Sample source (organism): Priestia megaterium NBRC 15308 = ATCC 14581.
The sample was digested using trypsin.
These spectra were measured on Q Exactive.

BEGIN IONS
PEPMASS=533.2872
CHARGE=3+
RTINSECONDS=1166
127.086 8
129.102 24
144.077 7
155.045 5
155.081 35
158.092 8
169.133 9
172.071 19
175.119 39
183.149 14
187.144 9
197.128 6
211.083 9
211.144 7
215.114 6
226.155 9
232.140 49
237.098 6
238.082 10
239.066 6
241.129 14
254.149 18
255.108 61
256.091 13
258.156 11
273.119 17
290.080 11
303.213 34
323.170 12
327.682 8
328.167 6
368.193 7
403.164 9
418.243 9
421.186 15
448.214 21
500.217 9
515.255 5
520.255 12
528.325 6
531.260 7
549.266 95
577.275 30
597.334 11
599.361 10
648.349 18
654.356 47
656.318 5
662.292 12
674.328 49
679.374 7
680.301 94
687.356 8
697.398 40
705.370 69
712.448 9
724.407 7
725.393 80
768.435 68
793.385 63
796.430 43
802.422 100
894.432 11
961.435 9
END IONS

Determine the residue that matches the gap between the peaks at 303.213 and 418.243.
The gap is 115.030, which matches aspartate (D), residue mass 115.027.

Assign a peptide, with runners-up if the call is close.
TRPIEGAAPGVMDRK
Chance of being right: 99%

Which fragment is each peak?
802.422: y7
725.393: b7
705.370: y6
768.435: a8
654.356: b6
796.430: b8
697.398: a7
303.213: y2
129.102: y1-H2O
254.149: int(PGV)
648.349: y5
241.129: b2-NH3
597.334: b5
258.156: b2
403.164: int(GVMD)
500.217: int(PGVMD)
418.243: y3
687.356: y6-H2O
327.682: b6++
656.318: int(PGVMDR)
Another precursor seems to contribute: NGTLMTSEGR (2+), giving b2 172.071, y1 175.119, y2 232.140, b3 273.119, y4 448.214, y5 549.266, y6 680.301, y7 793.385, y8 894.432